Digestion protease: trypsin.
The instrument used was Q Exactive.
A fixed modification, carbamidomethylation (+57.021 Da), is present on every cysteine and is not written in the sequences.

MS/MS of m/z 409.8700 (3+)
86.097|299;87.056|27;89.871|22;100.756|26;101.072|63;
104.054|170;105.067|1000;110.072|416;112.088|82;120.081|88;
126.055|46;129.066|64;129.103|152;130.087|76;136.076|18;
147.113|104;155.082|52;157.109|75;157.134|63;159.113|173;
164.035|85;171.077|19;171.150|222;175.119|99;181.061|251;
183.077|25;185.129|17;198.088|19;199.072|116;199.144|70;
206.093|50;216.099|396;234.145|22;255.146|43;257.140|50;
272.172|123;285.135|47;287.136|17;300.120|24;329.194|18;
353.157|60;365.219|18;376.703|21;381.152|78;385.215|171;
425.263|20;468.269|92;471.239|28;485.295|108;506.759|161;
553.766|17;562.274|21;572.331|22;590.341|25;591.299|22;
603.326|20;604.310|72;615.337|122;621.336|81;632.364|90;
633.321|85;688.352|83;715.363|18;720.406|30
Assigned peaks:
101.072 → imm Q
110.072 → imm H
112.088 → imm R-NH3
120.081 → imm F
157.109 → y1-H2O
175.119 → y1
198.088 → b2-H2O
199.072 → b2-NH3
216.099 → b2
255.146 → y2-NH3
272.172 → y2
287.136 → b3
376.703 → y6-NH3^2
381.152 → int. AGDH
385.215 → y6^2
468.269 → y4-NH3
471.239 → y8^2
485.295 → y4
506.759 → y9^2
562.274 → y10-NH3^2
615.337 → y5-NH3
632.364 → y5
Peptide: SQAGDHFGRPR, 99%
Modifications: none; Chemical formula: C51H78N20O16; Precursor error: -1.9 ppm; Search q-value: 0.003; Measured neutral mass: 1226.588 Da; Cleavage: one end was not made by the enzyme